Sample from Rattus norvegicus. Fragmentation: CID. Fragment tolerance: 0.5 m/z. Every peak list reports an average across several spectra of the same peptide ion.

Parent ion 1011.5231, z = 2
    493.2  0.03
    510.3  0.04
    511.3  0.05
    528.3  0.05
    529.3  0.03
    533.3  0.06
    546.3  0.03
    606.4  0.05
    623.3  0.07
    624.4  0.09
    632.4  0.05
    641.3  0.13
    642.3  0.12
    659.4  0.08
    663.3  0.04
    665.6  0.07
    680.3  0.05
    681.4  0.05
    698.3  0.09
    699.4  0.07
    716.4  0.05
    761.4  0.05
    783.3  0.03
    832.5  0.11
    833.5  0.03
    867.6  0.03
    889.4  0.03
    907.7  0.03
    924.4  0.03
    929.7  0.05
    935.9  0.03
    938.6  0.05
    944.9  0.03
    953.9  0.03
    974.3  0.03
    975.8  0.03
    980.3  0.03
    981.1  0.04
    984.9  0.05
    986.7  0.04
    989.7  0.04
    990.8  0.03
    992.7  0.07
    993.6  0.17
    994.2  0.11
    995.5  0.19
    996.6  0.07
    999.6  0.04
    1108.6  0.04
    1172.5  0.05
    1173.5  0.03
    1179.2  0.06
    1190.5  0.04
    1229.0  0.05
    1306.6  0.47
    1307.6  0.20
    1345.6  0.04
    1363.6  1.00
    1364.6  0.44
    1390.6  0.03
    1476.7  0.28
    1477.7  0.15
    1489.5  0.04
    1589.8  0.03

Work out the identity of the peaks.
- y5, 533.3
- y6, 632.4
- y7, 761.4
- y8, 832.5
- y9, 995.5
- y10, 1108.6
- y12, 1306.6
- y13, 1363.6
- y14, 1476.7
- y15, 1589.8
- y17^2+, 867.6
- b6, 546.3
- b7, 659.4
- b8, 716.4
- b12, 1190.5
- b14, 1390.6
- y13-18, 1345.6
- b6-18, 528.3
- b7-18, 641.3
- b8-18, 698.3
- b12-18, 1172.5
- y8 isotope, 833.5
- y9 isotope, 996.6
- y12 isotope, 1307.6
- y13 isotope, 1364.6
- y14 isotope, 1477.7

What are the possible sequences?
SSNSGLLGPTLYAEVGDTIK (almost certain)

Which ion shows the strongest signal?
The peak at m/z 1363.6 comes from y13, that is, the last 13 residues (GPTLYAEVGDTIK), charge 1+.